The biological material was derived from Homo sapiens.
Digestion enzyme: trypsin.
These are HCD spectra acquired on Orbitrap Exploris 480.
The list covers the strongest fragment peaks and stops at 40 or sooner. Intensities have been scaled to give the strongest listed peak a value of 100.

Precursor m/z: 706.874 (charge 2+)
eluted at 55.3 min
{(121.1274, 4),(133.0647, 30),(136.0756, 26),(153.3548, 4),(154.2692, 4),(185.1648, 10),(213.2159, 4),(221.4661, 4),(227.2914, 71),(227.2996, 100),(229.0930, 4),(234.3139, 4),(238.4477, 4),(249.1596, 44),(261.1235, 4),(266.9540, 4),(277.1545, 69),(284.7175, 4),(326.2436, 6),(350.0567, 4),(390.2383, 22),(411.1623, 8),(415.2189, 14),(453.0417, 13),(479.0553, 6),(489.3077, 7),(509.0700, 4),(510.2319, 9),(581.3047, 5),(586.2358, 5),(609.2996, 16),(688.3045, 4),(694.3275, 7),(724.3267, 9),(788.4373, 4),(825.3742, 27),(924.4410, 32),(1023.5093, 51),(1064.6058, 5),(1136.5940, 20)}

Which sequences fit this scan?
1. YLIVVTDGHPLEG (secure)

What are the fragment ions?
  415.2189 y4
  609.2996 y6
  724.3267 y7
  825.3742 y8
  924.4410 y9
  1023.5093 y10
  1136.5940 y11
  277.1545 b2
  390.2383 b3
  489.3077 b4
  249.1596 a2
  326.2436 internal LIV
  411.1623 internal TDGH
  136.0756 imm Y

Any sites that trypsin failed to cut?
It has none.

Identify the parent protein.
Collagen alpha-1(VI) chain (COL6A1, P12109), residues 152 to 164.

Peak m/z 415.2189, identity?
mz=415.2189; ion=y4; description=the last 4 residues (PLEG), charge 1+